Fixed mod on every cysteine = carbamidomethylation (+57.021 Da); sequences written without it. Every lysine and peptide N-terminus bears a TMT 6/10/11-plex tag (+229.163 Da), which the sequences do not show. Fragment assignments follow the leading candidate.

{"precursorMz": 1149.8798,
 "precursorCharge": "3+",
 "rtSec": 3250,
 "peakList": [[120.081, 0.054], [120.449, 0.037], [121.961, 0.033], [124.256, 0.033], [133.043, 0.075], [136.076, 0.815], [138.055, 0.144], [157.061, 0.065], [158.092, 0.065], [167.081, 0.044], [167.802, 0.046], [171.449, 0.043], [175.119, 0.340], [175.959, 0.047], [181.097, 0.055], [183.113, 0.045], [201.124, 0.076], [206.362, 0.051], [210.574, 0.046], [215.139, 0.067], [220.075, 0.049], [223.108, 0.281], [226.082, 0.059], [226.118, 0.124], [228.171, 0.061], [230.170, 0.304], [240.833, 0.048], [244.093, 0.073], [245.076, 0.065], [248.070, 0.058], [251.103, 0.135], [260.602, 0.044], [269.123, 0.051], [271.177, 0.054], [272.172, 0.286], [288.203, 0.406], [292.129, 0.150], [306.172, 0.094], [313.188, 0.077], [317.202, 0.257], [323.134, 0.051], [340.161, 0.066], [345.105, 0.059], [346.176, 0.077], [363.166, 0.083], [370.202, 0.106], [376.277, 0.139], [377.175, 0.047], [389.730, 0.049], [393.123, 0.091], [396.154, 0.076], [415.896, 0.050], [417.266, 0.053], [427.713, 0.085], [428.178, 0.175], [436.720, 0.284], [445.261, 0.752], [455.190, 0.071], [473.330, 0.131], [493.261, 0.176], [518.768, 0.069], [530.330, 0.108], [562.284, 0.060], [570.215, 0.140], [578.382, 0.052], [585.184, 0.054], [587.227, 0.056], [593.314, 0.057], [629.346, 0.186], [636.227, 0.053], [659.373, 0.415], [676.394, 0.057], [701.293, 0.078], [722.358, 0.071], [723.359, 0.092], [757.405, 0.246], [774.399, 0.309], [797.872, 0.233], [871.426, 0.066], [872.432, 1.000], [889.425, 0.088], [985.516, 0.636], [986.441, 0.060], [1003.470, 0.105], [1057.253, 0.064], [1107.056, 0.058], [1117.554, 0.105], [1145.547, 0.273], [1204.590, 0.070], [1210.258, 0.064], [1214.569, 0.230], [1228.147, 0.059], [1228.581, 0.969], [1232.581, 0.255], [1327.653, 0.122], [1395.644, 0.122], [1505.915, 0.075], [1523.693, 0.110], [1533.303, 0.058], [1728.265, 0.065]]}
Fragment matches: imm C(cam) at 133.043; imm Y at 136.076; y1-NH3 at 158.092; y1 at 175.119; internal CS-CO at 220.075; internal SY-CO at 223.108; internal QP at 226.118; tag ion at 230.170; internal QD at 244.093; internal DE at 245.076; internal CS at 248.070; internal SY at 251.103; y2-NH3 at 271.177; y2 at 288.203; internal YQ at 292.129; internal QAL at 313.188; b1 at 317.202; internal PQN at 340.161; internal NDD at 345.105; internal YQA at 363.166; a2 at 417.266; internal PSQD at 428.178; b2 at 445.261; internal PQND at 455.190; y4 at 530.330; internal PQNDD at 570.215; b4 at 629.346; y5 at 659.373; internal PSQDLC at 701.293; b5 at 757.405; y6 at 774.399; b6 at 872.432; y7 at 889.425; b7 at 985.516; y8-NH3 at 986.441; y8 at 1003.470; a8 at 1117.554; b8 at 1145.547; a9 at 1204.590; b9-H2O at 1214.569; y10 at 1228.581; b9 at 1232.581; y11 at 1327.653; b10 at 1395.644; b11 at 1523.693
First choice: SQPSQDLCSYQALYSYVPQNDDELELR
Certainty: almost certain, 99%
Elemental formula: C146[13C]4H228N37[15N]O53S
Error: +1.1 ppm
Explained intensity: 71%
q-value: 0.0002

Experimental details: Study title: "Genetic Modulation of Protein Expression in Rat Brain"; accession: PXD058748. This sample is of Rattus norvegicus origin. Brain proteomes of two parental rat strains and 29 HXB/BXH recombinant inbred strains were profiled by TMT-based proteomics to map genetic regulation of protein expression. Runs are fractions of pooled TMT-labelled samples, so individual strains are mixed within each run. Recorded for this sample: material: whole brain. Proteins were proteolysed with trypsin. The instrument was Orbitrap Fusion, and the fragmentation method was HCD.